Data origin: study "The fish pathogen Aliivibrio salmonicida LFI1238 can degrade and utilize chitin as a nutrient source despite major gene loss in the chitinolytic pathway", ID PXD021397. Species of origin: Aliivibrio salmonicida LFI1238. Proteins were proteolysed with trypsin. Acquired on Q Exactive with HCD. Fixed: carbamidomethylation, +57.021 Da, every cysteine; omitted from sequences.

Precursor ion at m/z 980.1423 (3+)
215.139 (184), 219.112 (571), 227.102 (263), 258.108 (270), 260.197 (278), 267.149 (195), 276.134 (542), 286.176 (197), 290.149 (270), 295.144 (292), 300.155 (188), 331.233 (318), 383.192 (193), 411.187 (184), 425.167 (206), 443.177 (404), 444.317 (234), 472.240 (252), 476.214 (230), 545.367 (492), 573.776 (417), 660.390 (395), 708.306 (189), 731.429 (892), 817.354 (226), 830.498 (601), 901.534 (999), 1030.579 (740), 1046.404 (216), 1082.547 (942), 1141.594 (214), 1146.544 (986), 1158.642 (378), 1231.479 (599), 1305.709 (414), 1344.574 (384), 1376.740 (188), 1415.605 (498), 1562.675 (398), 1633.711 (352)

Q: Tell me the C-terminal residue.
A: That is lysine (K).

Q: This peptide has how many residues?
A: Its length is 27 residues.

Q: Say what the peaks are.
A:
260.197 y2 +IK
331.233 y3 +A
444.317 y4 +L
545.367 y5 +T
660.390 y6 +D
731.429 y7 +A
830.498 y8 +V
901.534 y9 +A
1030.579 y10 +E
1158.642 y11 +Q
1305.709 y12 +F
1376.740 y13 +A
1231.479 b11
1344.574 b12 +I
1415.605 b13 +A
708.306 b13++
1562.675 b14 +F
1633.711 b15 +A
817.354 b15++
215.139 internal TL
219.112 internal AF
258.108 internal EQ
276.134 internal FQ
286.176 internal TLA
290.149 internal AFA
300.155 internal ADI
476.214 internal AFQE

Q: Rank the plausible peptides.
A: ANDDDEQTRADIAFAFQEAVADTLAIK - 99%

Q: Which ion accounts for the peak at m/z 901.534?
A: What appears at m/z 901.534 is y9, namely the last 9 residues (AVADTLAIK), charge 1+.

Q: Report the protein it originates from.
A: tRNA N6-adenosine threonylcarbamoyltransferase (tsaD, B6EM15), residues 224 to 250.